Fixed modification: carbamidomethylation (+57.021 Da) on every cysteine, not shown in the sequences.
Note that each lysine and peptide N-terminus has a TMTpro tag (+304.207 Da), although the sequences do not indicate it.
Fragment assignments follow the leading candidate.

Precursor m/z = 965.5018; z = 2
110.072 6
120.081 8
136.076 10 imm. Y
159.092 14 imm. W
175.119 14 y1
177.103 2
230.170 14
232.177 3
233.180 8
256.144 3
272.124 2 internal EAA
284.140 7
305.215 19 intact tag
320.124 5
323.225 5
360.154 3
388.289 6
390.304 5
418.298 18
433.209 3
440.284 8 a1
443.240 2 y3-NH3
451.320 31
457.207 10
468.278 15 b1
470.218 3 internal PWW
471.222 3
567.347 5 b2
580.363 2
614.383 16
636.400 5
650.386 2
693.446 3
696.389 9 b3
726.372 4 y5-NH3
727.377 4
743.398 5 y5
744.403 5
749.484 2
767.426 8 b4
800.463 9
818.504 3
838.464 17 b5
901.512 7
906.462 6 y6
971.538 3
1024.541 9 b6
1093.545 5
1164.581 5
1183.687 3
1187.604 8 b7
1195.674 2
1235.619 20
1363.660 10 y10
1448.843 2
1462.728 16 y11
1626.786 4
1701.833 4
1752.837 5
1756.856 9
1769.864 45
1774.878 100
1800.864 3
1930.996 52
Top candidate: YVEAAWYPWWVR (0.99)
Calculated monoisotopic mass: 1928.9898 Da | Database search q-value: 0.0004 | Source protein: Valine--tRNA ligase, mitochondrial (VARS2, A0A9F2R8P9) | Location: 123-134 | Observed mass: 1928.989 Da | Residues whose order the peaks leave open: P8-V11

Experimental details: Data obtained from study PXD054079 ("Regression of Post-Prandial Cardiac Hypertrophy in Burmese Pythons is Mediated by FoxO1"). Sample from Python bivittatus. The sample: material: heart ventricle tissue; mixed: pooled feeding timepoints (TMT multiplex). Cleaved with trypsin. Instrument for these spectra: Q Exactive HF-X. The software merged each recognised isotope cluster into one peak at charge 1.